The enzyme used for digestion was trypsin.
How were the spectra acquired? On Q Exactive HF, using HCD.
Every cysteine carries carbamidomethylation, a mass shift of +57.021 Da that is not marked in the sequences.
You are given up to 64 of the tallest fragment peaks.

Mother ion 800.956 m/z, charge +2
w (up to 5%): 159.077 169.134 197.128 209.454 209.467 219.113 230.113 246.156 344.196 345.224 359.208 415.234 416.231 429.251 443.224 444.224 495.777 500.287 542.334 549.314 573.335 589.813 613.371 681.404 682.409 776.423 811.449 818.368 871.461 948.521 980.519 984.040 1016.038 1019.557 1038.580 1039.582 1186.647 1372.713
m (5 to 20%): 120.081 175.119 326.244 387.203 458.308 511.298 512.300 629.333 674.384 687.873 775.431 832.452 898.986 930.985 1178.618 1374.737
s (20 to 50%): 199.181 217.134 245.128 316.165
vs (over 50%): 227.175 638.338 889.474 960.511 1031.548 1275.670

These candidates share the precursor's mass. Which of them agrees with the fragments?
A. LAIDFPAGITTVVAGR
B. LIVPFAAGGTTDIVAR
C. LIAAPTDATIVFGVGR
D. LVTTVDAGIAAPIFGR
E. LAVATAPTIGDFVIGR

Candidate B: LIVPFAAGGTTDIVAR.

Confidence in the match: 0.99
Fragment matches: Imm-F = 120.08; int GT = 159.08; int VP-CO = 169.13; y1 = 175.12; int VP = 197.13; a2 = 199.18; int PF-CO = 217.13; int FA = 219.11; b2 = 227.18; int PF = 245.13; y2 = 246.16; int PFA = 316.17; b3 = 326.24; int VPF = 344.20; y3 = 345.22; int PFAA = 387.20; int VPFA = 415.23; int PFAAG = 444.22; y4 = 458.31; y5 = 573.34; y12^2 = 589.81; y13-H2O^2 = 629.33; y13^2 = 638.34; y6 = 674.38; y14^2 = 687.87; y7 = 775.43; y8 = 832.45; y9-H2O = 871.46; y9 = 889.47; y10 = 960.51; y11 = 1031.55; y12 = 1178.62; y13 = 1275.67; y14 = 1374.74